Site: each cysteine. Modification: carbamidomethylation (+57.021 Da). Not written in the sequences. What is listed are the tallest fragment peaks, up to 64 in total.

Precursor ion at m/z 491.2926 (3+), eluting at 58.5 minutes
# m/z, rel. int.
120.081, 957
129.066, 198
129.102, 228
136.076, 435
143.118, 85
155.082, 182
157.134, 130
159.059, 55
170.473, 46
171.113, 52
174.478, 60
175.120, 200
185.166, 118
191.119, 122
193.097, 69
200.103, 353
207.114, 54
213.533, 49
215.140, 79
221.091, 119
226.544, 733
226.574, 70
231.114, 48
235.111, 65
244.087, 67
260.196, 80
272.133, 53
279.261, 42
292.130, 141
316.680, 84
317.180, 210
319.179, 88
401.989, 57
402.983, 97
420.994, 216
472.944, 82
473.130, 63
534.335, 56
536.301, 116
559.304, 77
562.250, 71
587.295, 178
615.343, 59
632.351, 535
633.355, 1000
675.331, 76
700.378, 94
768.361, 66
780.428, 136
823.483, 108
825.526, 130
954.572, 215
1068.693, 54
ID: LGYAIEAGRLPAKL, 90%
Precursor error: +0.1 ppm
Matched intensity: 13%
Bond coverage: 5 of 13
Ions assigned: 260.196 (y2); 825.526 (y8); 954.572 (y9); 534.335 (y10 2+); 171.113 (b2); 700.378 (b7-H2O); 143.118 (a2); 136.076 (Y immonium)

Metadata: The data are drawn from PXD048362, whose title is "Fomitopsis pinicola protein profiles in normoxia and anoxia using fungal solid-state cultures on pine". The sample originates from Fomitopsis pinicola. Digestion protease: trypsin. The mass spectrometer was Orbitrap Exploris 480.